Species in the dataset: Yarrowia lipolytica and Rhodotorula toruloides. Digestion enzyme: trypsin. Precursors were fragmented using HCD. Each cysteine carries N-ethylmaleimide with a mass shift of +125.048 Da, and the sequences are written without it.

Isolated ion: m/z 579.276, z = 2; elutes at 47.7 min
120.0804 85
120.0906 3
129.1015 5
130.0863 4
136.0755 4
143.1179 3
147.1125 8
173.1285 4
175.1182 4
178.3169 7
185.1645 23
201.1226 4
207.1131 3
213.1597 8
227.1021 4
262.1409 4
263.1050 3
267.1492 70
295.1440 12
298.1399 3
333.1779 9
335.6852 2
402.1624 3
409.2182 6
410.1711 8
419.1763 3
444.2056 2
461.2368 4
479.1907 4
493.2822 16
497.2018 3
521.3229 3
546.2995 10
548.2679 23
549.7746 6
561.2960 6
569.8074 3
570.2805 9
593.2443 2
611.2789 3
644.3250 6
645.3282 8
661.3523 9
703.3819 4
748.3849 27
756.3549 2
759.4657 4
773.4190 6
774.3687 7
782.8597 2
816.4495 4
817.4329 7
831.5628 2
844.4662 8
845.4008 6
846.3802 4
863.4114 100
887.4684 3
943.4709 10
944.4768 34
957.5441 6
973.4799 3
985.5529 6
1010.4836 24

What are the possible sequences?
FFDSISQADK
Est. probability: 99%

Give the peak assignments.
Imm-F at 120.0804; y1-H2O at 129.1015; y1-NH3 at 130.0863; y1 at 147.1125; int(SI-CO) at 173.1285; int(SI) at 201.1226; y2 at 262.1409; int(FD) at 263.1050; a2 at 267.1492; b2 at 295.1440; y3 at 333.1779; int(SQAD) at 402.1624; b3 at 410.1711; y4-NH3 at 444.2056; y4 at 461.2368; b4-H2O at 479.1907; b4 at 497.2018; y5 at 548.2679; y6-NH3 at 644.3250; y6 at 661.3523; y7 at 748.3849; y8-H2O at 845.4008; y8-NH3 at 846.3802; y8 at 863.4114; y9 at 1010.4836

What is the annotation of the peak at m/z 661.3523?
What appears at m/z 661.3523 is y6, namely the last 6 residues (ISQADK), charge 1+.

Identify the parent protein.
RHTO0S12e00210g1_1 (RHTO0S_12e00210g, A0A061B9S9, Rhodotorula toruloides), residues 325 to 334; number of other genes with the same peptide: 3.